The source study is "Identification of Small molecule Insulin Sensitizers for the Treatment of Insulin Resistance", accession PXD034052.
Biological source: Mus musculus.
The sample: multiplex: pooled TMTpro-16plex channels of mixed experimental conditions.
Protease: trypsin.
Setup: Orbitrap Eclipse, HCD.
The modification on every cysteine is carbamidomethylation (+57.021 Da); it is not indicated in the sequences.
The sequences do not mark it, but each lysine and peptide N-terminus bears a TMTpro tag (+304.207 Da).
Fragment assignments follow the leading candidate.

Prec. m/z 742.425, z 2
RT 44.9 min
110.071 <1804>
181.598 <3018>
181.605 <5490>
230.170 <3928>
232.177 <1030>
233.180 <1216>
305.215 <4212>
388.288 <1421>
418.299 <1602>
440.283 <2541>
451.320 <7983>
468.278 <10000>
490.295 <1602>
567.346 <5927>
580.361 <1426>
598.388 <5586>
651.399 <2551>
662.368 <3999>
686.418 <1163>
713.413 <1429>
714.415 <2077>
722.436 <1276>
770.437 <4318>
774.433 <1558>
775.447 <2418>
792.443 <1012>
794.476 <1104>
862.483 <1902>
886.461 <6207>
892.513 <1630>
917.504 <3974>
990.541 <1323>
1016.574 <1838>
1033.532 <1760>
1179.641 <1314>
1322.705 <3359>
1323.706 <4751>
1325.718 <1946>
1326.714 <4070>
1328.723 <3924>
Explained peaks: y1 +K = 451.320, y2 +F = 598.388, y3 +D = 713.413, y4 +G = 770.437, y5 +F = 917.504, y6 +V = 1016.574, b1 +Y = 468.278, b2 +V = 567.346, b3 +F = 714.415, b5 +GD = 886.461, b6 +F = 1033.532, a1 = 440.283, a3 = 686.418, tag ion = 305.215
Suggested sequence: YVFGDFK
Confidence: 99%
Elemental formula: C60[13C]14H108N10[15N]4O17
Theoretical neutral mass: 1482.8368 Da
Explained intensity: 49%
Protein's organism: Mus musculus
Termini: one end was not made by the enzyme